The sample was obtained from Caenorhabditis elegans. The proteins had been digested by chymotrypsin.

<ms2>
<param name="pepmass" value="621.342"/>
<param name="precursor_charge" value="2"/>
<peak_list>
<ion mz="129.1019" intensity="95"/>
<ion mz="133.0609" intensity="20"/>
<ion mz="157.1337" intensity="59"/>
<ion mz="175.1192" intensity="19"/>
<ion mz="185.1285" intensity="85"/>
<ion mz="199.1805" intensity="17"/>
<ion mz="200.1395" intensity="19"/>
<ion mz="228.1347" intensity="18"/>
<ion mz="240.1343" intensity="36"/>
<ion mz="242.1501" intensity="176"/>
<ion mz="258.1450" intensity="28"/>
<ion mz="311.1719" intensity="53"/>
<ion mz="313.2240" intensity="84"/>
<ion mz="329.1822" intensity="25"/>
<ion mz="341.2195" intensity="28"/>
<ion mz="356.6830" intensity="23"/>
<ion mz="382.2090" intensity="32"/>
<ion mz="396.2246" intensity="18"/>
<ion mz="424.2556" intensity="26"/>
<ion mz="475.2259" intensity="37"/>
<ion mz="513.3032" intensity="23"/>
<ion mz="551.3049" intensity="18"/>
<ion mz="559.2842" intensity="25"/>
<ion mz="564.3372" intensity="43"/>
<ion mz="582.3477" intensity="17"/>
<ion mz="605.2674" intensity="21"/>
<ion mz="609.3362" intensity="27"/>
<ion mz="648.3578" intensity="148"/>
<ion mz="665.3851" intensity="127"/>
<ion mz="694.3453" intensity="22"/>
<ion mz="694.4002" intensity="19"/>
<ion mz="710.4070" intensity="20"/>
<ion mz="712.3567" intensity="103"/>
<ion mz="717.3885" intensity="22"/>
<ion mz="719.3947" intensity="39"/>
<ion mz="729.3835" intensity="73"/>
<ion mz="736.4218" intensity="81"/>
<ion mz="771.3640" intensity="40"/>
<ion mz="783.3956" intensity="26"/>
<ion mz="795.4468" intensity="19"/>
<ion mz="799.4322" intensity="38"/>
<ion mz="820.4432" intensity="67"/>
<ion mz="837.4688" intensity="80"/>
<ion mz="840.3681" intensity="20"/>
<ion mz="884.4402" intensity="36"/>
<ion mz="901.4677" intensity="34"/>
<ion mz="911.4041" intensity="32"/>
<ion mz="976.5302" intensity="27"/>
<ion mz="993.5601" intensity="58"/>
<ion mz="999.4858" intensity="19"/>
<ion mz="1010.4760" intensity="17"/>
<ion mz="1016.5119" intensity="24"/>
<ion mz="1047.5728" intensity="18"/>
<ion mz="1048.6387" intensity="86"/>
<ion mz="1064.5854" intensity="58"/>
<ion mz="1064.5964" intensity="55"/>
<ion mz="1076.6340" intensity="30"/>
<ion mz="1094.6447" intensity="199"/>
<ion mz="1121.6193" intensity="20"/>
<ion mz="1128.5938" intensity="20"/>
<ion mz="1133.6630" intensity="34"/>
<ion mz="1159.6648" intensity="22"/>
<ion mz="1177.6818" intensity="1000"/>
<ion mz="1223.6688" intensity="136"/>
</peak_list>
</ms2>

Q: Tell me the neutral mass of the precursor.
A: The expression (m/z − 1.00728) × 2 evaluates to 1240.669 Da.

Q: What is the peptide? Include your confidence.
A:
  IAGVTAPPGRRM[Oxidation] - 95%

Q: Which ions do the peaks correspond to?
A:
157.1337,a(2)
185.1285,b(2)
242.1501,b(3)
313.2240,a(4)
341.2195,b(4)
356.6830,y(6)-NH3^2
424.2556,b(5)-H2O
513.3032,b(6)
665.3851,y(6)-CH4SO
712.3567,y(6)-NH3
729.3835,y(6)
736.4218,y(7)-CH4SO
783.3956,y(7)-NH3
837.4688,y(8)-CH4SO
884.4402,y(8)-NH3
901.4677,y(8)
993.5601,y(10)-CH4SO
1048.6387,a(11)
1064.5964,y(11)-CH4SO
1076.6340,b(11)
1128.5938,y(11)

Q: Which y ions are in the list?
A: y6, y8 and y11.

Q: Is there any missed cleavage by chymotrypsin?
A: The peptide contains none.

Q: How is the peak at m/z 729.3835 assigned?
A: m/z 729.3835, ion y(6), the last 6 residues (PPGRRM), charge 1+.

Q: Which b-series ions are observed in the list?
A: b2, b3, b4, b6 and b11.